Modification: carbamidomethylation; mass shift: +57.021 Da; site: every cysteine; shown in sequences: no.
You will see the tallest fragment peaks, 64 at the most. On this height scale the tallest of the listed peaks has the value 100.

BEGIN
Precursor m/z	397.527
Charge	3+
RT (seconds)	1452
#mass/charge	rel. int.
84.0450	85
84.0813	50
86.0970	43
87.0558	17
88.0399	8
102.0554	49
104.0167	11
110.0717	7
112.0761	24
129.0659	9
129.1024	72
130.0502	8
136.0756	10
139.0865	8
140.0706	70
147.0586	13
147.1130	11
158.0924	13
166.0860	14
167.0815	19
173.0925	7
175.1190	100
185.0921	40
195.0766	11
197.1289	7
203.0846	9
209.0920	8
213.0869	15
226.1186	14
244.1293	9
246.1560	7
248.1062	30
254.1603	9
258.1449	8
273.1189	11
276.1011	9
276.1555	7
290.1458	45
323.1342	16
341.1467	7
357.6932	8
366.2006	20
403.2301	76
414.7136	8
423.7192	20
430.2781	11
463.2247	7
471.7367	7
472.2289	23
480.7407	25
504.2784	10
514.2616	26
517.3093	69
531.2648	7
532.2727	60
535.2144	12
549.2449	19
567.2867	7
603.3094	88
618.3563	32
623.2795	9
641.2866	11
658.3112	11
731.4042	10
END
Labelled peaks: 84.0450 immonium E-H2O | 84.0813 immonium K-NH3 | 86.0970 immonium L/I | 87.0558 immonium N | 88.0399 immonium D | 102.0554 a1 | 158.0924 y1-NH3 | 175.1190 y1 | 213.0869 b2-H2O | 244.1293 int DK | 273.1189 y2-NH3 | 290.1458 y2 | 357.6932 y6-NH3^2+ | 403.2301 y3 | 414.7136 y7-H2O^2+ | 423.7192 y7^2+ | 471.7367 y8-H2O^2+ | 472.2289 y8-NH3^2+ | 480.7407 y8^2+ | 514.2616 y4-H2O | 531.2648 y9^2+ | 532.2727 y4 | 603.3094 y5 | 641.2866 b6-H2O | 731.4042 y6
First choice: ETNDKAELDR (confident)
Molecular formula: C47H79N15O21
Calculated monoisotopic mass: 1189.5575 Da
Explained intensity: 55%
Backbone bonds with an ion: 9 of 9
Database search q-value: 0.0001
From protein: Protein Red (Ik, Q9Z1M8)
Species: Mus musculus
Observed mass: 1189.559 Da

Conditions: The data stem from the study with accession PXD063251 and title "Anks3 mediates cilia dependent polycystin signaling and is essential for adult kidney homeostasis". In terms of species, the sample is from Mus musculus. Conditions of this sample: strain: Pkd1 flox/flox; Pax8rtTA; TetOCre; material: primary kidney cell culture; extract: anti-Anks3 immunoprecipitate, 75 kDa gel band. For digestion, trypsin was used. The peptides were measured on Q Exactive Plus.